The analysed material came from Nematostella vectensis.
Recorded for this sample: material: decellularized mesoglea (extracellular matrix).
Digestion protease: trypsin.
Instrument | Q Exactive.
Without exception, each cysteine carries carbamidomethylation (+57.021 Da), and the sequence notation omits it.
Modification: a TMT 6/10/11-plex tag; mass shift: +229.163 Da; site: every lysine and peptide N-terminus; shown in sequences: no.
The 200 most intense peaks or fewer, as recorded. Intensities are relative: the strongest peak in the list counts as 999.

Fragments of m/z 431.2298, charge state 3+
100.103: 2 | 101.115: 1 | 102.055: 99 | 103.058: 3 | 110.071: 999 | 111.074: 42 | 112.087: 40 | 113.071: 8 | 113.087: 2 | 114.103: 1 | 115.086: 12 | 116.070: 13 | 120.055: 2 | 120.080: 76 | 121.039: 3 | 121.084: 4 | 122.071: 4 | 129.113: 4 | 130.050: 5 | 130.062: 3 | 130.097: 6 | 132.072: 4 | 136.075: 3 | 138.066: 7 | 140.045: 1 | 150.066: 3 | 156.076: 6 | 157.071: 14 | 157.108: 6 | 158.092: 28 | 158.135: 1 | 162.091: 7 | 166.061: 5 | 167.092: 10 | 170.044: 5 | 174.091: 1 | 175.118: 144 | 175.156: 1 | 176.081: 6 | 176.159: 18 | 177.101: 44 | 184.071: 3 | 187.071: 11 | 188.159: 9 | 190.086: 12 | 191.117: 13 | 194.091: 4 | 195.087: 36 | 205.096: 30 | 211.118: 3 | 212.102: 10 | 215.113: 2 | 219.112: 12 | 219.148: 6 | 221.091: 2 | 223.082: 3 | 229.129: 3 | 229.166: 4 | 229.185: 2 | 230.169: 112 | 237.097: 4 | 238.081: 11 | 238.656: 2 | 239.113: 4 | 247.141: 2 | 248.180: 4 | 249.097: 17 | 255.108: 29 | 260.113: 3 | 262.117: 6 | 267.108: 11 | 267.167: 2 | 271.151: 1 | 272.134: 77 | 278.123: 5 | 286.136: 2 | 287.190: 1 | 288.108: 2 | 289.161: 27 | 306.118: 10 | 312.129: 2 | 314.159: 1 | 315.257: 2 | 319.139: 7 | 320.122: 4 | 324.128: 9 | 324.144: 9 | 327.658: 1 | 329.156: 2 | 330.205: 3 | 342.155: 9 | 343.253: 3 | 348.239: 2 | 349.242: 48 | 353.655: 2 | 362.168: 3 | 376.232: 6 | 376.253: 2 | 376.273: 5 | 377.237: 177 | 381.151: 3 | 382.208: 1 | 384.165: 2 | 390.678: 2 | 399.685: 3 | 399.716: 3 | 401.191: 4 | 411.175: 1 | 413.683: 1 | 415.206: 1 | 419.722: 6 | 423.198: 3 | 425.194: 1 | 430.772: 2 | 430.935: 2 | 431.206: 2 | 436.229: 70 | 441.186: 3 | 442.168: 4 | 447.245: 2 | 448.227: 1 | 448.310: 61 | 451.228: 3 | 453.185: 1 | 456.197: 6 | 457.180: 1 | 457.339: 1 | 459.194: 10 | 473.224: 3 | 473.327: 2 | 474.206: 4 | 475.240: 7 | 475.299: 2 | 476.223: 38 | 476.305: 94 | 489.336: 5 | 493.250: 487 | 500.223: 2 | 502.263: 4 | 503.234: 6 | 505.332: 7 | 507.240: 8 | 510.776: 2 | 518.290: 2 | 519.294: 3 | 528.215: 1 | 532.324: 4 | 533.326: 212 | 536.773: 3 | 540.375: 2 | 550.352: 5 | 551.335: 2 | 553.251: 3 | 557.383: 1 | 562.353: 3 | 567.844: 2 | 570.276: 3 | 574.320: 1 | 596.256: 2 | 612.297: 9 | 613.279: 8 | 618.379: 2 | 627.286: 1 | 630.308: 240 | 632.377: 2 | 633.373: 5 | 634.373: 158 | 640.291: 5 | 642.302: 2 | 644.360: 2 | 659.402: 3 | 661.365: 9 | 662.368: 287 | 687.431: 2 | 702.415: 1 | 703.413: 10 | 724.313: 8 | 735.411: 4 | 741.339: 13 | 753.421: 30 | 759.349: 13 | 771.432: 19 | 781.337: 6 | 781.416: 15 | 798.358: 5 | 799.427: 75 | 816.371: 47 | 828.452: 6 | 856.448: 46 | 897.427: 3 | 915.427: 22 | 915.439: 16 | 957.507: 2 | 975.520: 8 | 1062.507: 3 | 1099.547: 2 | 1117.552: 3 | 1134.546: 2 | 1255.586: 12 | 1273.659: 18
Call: FVGEHGFNR
Confidence in the match: near certain, 99%
Modified residues: only the fixed ones
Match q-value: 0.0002
Protein's organism: Nematostella vectensis
Precursor neutral mass: 1290.668 Da
Assignments:
| m/z | ion |
|---|---|
| 175.118 | y1 |
| 289.161 | y2 |
| 436.229 | y3 |
| 493.250 | y4 |
| 630.308 | y5 |
| 759.349 | y6 |
| 816.371 | y7 |
| 915.439 | y8 |
| 377.237 | b1 |
| 476.305 | b2 |
| 533.326 | b3 |
| 662.368 | b4 |
| 799.427 | b5 |
| 856.448 | b6 |
| 502.263 | b7^2+ |
| 1117.552 | b8 |
| 157.108 | y1-H2O |
| 158.092 | y1-NH3 |
| 271.151 | y2-H2O |
| 272.134 | y2-NH3 |
| 475.240 | y4-H2O |
| 476.223 | y4-NH3 |
| 613.279 | y5-NH3 |
| 741.339 | y6-H2O |
| 798.358 | y7-H2O |
| 399.685 | y7-H2O^2+ |
| 897.427 | y8-H2O |
| 644.360 | b4-H2O |
| 781.416 | b5-H2O |
| 419.722 | b6-H2O^2+ |
| 1099.547 | b8-H2O |
| 349.242 | a1 |
| 448.310 | a2 |
| 505.332 | a3 |
| 634.373 | a4 |
| 771.432 | a5 |
| 828.452 | a6 |
| 167.092 | internal HG-CO |
| 177.101 | internal GF-CO |
| 187.071 | internal GE |
| 195.087 | internal HG |
| 205.096 | internal GF |
| 239.113 | internal EH-CO |
| 249.097 | internal EH-H2O |
| 262.117 | internal FN |
| 267.108 | internal EH |
| 306.118 | internal GEH-H2O |
| 319.139 | internal GFN |
| 324.128 | internal GEH |
| 342.155 | internal HGF |
| 381.151 | internal GEHG |
| 423.198 | internal VGEH |
| 456.197 | internal HGFN |
| 102.055 | immonium E |
| 110.071 | immonium H |
| 112.087 | immonium R-NH3 |
| 120.080 | immonium F |
| 129.113 | immonium R |
| 230.169 | intact tag |
| 103.058 | immonium E isotope |
| 111.074 | immonium H isotope |
| 121.084 | immonium F isotope |